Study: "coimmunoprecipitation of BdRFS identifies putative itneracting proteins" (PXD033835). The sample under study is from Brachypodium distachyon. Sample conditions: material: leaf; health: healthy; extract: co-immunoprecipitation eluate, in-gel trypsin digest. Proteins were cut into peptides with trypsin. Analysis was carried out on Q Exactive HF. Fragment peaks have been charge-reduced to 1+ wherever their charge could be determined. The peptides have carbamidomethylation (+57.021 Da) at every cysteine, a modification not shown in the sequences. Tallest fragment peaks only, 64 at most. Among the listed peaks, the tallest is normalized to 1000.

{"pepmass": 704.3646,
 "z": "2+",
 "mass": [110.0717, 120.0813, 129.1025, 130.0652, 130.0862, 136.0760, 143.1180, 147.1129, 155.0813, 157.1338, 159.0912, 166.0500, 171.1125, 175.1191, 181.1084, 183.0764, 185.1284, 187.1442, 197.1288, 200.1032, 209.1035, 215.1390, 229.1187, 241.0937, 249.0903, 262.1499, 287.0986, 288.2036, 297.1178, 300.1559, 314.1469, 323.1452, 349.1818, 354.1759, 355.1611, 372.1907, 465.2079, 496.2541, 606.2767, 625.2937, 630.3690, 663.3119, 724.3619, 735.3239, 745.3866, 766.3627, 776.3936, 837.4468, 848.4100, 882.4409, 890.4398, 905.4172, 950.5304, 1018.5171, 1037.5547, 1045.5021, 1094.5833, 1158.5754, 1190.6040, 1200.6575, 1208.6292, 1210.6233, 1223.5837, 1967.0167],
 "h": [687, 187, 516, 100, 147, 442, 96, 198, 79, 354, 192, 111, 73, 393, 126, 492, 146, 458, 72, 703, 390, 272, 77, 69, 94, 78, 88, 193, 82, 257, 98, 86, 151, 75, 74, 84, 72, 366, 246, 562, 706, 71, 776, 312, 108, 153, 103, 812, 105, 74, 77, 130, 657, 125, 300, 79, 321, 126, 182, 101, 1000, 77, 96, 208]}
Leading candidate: AQNGSLLVEFSSR
Assignment confidence: confident, 99%
Lower-ranked matches: -
PTMs: none | Theoretical neutral mass: 1406.7154 Da | Mass error: -0.5 ppm | Matched intensity: 46% | Cleavages seen: 11 of 12 | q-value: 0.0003 | Precursor neutral mass: 1406.715 Da
Fragment matches: 120.0813 = Imm-F, 175.1191 = y1, 183.0764 = b2-NH3, 200.1032 = b2, 229.1187 = int. VE, 262.1499 = y2, 297.1178 = b3-NH3, 314.1469 = b3, 349.1818 = y3, 372.1907 = int. NGSL, 496.2541 = y4, 625.2937 = y5, 724.3619 = y6, 837.4468 = y7, 950.5304 = y8, 1037.5547 = y9, 1094.5833 = y10, 1208.6292 = y11